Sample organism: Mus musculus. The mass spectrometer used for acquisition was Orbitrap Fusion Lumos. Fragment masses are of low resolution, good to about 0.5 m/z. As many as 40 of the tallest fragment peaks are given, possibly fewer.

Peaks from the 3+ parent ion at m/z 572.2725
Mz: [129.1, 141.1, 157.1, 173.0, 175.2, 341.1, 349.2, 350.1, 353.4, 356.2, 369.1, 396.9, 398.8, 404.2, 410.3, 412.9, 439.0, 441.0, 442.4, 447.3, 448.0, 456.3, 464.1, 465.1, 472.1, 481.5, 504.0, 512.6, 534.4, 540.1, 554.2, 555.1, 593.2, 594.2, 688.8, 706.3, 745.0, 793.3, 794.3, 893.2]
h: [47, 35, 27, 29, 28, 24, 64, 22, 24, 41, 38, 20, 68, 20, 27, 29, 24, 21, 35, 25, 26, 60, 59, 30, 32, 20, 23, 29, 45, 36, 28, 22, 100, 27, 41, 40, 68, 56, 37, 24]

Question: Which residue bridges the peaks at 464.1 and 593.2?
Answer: Spacing 129.1 -> glutamate (E), residue mass 129.0.

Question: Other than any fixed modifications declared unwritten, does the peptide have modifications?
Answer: Yes. What should be reported: phosphorylation on S3.

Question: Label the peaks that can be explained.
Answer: y1 +R at 175.2 | y3 +SS at 349.2 | y4 +D at 464.1 | y5 +E at 593.2 | y6 +L at 706.3 | y7 +S at 793.3 | b5^2 at 341.1 | y1-18 at 157.1 | y13-98^2 at 745.0 | b6-98^2 at 356.2 | b7-98^2 at 412.9 | b8-98^2 or b11^3 at 456.3 | precursor-98^3 at 540.1 | y3 iso1 at 350.1 | y5 iso1 at 594.2 | y7 iso1 at 794.3

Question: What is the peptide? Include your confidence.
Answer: KIS[Phospho]RDELSLEDSSR (99%)

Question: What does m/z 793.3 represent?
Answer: That's y7 at m/z 793.3, in other words the last 7 residues (SLEDSSR), charge 1+.

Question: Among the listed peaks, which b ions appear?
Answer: b5.

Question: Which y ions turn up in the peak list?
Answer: y1, y3, y4, y5, y6 and y7.